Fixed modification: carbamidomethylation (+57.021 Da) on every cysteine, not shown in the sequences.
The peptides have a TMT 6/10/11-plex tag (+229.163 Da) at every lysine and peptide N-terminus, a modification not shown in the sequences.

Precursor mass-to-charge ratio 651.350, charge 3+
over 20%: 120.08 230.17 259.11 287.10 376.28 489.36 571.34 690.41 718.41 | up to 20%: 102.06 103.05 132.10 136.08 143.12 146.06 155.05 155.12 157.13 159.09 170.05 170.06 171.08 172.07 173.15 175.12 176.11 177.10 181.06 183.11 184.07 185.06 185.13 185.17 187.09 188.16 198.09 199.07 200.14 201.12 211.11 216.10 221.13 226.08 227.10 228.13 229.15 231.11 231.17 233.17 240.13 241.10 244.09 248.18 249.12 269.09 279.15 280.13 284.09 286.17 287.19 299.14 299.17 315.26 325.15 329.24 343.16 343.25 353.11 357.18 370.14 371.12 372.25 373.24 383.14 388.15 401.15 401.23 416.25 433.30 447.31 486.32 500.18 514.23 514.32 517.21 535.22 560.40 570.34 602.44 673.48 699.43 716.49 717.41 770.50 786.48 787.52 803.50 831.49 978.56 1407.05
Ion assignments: 102.06 = Imm-E | 120.08 = Imm-F | 132.10 = y1 | 230.17 = intact tag | 231.17 = y2 | 287.19 = b1 | 343.16 = internal-DIN | 357.18 = internal-INE | 373.24 = a2 | 388.15 = internal-TNGD | 401.23 = b2 | 486.32 = a3 | 514.32 = b3 | 571.34 = b4 | 690.41 = a5 | 718.41 = b5 | 803.50 = a6 | 831.49 = b6 | 978.56 = b7
Rank 1: GNLGFIFTNGDINEVI
Reliability: 99%
PTMs: only the fixed ones; Elemental formula: C86[13C]4H139N20[15N]O27; Matched intensity: 46%; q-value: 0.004; Residues the ladder does not order: T8-E14

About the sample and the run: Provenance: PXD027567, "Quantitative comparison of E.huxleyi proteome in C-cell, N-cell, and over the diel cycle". Sample organism: Emiliania huxleyi. Peptides were generated by digestion with trypsin. Fragment spectra were generated by HCD and measured on Q Exactive HF.